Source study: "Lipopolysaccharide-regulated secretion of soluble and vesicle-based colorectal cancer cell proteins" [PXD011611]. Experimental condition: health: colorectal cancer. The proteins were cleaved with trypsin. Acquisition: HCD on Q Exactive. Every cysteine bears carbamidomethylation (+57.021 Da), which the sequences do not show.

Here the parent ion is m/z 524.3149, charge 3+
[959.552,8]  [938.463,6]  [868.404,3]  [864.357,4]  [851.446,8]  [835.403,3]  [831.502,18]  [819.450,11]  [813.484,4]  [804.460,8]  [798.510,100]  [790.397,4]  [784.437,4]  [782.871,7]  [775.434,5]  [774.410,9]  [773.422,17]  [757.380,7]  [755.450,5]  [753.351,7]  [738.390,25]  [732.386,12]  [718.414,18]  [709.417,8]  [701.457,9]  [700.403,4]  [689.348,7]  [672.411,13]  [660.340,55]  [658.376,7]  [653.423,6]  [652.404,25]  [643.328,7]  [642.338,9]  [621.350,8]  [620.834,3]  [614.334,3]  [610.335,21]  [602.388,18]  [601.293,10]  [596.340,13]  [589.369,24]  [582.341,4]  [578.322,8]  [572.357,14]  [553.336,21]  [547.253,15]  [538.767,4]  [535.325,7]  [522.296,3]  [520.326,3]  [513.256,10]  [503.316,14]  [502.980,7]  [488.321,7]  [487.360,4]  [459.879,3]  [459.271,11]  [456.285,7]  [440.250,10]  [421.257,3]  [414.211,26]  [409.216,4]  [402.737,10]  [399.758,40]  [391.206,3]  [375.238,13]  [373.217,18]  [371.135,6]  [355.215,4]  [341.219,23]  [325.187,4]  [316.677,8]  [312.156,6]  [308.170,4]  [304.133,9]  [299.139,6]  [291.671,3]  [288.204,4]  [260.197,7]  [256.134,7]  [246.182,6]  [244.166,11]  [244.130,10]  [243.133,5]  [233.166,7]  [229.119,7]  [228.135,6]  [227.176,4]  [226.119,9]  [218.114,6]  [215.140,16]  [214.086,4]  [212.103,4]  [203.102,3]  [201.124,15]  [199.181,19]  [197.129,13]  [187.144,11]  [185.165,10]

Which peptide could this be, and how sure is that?
M[Oxidation]GVDKIIPVDKLVK
Assignment confidence: 0.99
Next best: none in contention

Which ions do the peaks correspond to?
798.510 y7; 660.340 b6; 399.758 y7++; 652.404 PVDKLV internal; 553.336 PVDKL internal; 602.388 y5; 773.422 b7; 547.253 b5; 596.340 b6-CH4SO; 440.250 PVDK internal; 304.133 b3; 701.457 y6; 502.980 precursor-CH4SO+++; 456.285 VDKI internal; 246.182 y2; 312.156 PVD internal; 487.360 y4

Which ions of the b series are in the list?
b3, b5, b6 and b7.

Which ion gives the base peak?
m/z 798.510 corresponds to y7, i.e. the last 7 residues (PVDKLVK), charge 1+.